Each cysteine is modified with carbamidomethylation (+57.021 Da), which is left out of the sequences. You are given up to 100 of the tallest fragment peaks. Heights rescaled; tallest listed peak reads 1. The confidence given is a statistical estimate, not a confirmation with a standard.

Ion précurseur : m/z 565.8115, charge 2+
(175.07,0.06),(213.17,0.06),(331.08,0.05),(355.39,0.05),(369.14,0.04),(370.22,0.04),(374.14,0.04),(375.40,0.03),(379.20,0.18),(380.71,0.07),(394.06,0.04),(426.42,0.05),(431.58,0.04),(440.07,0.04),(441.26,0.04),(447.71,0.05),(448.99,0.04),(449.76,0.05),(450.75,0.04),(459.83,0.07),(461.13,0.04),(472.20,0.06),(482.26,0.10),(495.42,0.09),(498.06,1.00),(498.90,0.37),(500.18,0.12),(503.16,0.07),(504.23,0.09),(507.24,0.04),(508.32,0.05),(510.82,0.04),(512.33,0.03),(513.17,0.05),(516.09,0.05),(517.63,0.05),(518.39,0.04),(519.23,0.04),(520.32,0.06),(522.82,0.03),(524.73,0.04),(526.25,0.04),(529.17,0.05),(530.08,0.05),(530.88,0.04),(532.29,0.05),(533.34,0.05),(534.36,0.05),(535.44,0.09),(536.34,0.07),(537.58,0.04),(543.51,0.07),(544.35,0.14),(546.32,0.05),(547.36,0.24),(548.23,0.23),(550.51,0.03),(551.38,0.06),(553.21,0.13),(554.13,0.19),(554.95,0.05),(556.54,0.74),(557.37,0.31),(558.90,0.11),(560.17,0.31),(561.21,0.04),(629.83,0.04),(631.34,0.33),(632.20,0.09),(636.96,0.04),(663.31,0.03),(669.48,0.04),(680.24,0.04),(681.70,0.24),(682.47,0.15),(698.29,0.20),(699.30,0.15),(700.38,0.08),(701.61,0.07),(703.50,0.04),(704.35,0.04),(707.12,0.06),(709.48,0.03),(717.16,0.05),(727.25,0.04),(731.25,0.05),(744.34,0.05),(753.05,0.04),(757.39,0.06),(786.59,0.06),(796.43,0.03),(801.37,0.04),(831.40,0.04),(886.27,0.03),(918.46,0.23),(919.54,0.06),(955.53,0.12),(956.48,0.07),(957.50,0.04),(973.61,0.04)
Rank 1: VLSSLAGEQAR (0.99)
PTMs: none
Molecular formula: C47H83N15O17
Calculated mass: 1129.6091 Da
Precursor error: -0.6 ppm
Source protein: SRCR domain-containing protein (CHLRE_06g281450v5, A0A2K3DPQ3)
Organism: Chlamydomonas reinhardtii
Neutral mass: 1129.608 Da
Annotated peaks:
175.07  y1
374.14  y3
503.16  y4
560.17  y5
631.34  y6
744.34  y7
831.40  y8
918.46  y9
213.17  b2
500.18  b5
757.39  b8
369.14  b4-H2O
482.26  b5-H2O
553.21  b6-H2O
556.54  prec-H2O 2+
561.21  y5 iso1
632.20  y6 iso1
919.54  y9 iso1

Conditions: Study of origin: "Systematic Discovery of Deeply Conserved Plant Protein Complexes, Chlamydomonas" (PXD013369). The specimen is from Chlamydomonas reinhardtii. Co-fractionation mass spectrometry (CF-MS) of Chlamydomonas reinhardtii native protein extracts, used to find conserved plant protein complexes. Whole-organism extract of strain UTEX 90 was separated by size exclusion and by ion exchange chromatography. An attempted nuclear extract of the cell-wall-less strain UTEX 2337 was separated by size exclusion. Each fraction was analysed by LC-MS/MS. The enzyme used for digestion was trypsin. Fragment tolerance: 0.5 m/z.